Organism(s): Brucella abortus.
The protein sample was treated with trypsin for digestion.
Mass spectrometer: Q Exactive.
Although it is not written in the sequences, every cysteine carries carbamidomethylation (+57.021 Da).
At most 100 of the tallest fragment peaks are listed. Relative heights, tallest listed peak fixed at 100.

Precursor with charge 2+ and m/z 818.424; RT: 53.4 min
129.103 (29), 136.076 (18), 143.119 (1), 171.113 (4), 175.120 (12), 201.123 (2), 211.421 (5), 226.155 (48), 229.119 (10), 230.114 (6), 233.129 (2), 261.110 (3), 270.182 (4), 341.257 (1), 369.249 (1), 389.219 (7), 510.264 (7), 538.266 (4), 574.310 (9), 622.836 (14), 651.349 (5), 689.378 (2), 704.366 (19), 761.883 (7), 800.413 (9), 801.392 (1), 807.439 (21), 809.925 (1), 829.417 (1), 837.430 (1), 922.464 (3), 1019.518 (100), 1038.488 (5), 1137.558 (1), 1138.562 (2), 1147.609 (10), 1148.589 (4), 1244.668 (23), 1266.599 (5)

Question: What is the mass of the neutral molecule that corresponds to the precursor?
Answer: Applying (m/z − 1.00728) × 2 yields 1634.833 Da.

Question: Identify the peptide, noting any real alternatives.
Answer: IDYPKPDGVLTFDR - 0.99

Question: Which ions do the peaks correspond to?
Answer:
1019.52: y9
226.16: int. PK
1244.67: y11
807.44: y7
704.37: y12(2+)
136.08: Y immonium
622.84: y11(2+)
175.12: y1
229.12: b2
1147.61: y10
574.31: y10(2+)
389.22: int. YPK
510.26: y9(2+)
761.88: y13(2+)
651.35: y5
270.18: int. GVL
538.27: y4
922.46: y8
201.12: a2
829.42: b7

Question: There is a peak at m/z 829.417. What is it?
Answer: Peak at m/z 829.417, assigned b7: the first 7 residues (IDYPKPD), charge 1+.

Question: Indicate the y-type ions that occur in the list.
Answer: y1, y4, y5, y7, y8, y9, y10, y11, y12 and y13.

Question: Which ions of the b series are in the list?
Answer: b2 and b7.

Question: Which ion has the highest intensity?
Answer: At m/z 1019.518 the ion is y9, which denotes the last 9 residues (PDGVLTFDR), charge 1+.